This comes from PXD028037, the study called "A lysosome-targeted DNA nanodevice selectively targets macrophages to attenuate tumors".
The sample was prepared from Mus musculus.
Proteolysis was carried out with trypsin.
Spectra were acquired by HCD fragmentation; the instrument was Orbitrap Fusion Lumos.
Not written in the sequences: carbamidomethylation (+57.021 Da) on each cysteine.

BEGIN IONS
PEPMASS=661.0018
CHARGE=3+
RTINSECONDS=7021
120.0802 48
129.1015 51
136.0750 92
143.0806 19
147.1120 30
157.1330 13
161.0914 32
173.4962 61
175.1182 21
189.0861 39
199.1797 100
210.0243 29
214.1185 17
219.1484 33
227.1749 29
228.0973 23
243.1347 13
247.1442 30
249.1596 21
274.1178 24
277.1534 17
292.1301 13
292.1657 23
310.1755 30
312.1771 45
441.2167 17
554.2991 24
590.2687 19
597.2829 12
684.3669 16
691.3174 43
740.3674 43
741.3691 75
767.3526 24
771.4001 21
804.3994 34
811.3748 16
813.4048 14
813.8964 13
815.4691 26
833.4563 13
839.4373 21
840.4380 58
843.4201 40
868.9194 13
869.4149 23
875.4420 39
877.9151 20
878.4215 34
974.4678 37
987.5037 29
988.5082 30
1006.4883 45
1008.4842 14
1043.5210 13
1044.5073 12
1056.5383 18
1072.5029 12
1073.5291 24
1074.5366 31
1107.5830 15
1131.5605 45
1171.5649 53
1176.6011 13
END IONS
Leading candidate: VEVRPMMYVALTYDHR isolated at M+1, fairly high
PTMs: none; Elemental formula: C88H138N24O24S2; Matched intensity: 22%; Backbone bonds with an ion: 8 of 15; Residues whose order the peaks leave open: V1-M7, Y13-D14
Matched peaks: 136.08 (Y immonium); 175.12 (y1); 310.18 (b3-H2O); 312.18 (y2); 590.27 (y4); 691.32 (y5); 804.40 (y6); 843.42 (b7); 875.44 (y7); 1006.49 (b8); 1176.60 (b10)